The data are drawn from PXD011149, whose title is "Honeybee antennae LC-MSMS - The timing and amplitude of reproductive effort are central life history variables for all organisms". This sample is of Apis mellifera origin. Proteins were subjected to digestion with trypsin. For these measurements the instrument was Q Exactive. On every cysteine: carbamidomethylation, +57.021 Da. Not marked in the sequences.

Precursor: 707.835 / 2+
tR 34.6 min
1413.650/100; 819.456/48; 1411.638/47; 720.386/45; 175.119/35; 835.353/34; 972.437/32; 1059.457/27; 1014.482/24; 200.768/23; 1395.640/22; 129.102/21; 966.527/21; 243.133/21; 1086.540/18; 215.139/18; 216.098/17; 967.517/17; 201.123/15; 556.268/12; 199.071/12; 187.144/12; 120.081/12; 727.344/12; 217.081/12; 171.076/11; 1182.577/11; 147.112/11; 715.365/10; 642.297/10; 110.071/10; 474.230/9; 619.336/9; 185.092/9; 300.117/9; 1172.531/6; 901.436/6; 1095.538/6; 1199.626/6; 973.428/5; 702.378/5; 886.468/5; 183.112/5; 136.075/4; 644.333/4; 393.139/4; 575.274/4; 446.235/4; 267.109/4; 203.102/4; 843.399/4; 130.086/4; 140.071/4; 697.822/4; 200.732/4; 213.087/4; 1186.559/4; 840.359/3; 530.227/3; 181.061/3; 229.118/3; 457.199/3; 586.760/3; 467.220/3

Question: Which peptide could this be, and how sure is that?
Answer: LELSHEMEAAER
Assignment confidence: 0.99

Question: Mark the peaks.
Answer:
  110.071 immonium H
  175.119 y1
  215.139 a2
  243.133 b2
  446.235 y4
  467.220 internal-ELSH
  530.227 y9 2+
  556.268 b10 2+
  575.274 y5
  642.297 y11-H2O 2+
  835.353 y7
  972.437 y8
  1059.457 y9
  1172.531 y10

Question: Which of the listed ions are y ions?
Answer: y1, y4, y5, y7, y8, y9 and y10.

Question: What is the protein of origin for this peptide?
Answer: Moesin/ezrin/radixin homolog 1 (LOC412799, A0A7M7LRJ2), residues 408 to 419.

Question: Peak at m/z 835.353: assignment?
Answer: The ion y7 gives the peak at m/z 835.353; it corresponds to the last 7 residues (EMEAAER), charge 1+.